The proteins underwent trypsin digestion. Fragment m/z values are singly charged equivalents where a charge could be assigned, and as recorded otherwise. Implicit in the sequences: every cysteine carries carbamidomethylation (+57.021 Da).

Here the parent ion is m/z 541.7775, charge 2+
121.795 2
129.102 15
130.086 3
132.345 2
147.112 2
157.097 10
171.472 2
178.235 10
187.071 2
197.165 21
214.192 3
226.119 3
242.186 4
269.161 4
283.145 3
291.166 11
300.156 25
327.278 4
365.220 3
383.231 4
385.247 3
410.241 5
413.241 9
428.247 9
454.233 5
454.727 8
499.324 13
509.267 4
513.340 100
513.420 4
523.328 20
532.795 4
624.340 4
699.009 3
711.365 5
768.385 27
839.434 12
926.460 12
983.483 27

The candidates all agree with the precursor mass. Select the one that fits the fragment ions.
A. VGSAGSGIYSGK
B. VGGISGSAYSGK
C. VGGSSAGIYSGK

VGSAGSGIYSGK, labeled A. b and y ions matched: 10 for A, 6 for B and 7 for C.

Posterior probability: 99%
Fragment ions: a2 = 129.102, y1-NH3 = 130.086, y1 = 147.112, b2 = 157.097, b3-H2O = 226.119, y3 = 291.166, y4 = 454.233, y10-H2O^2 = 454.727, y6 = 624.340, y7 = 711.365, y8 = 768.385, y9 = 839.434, y10 = 926.460, y11 = 983.483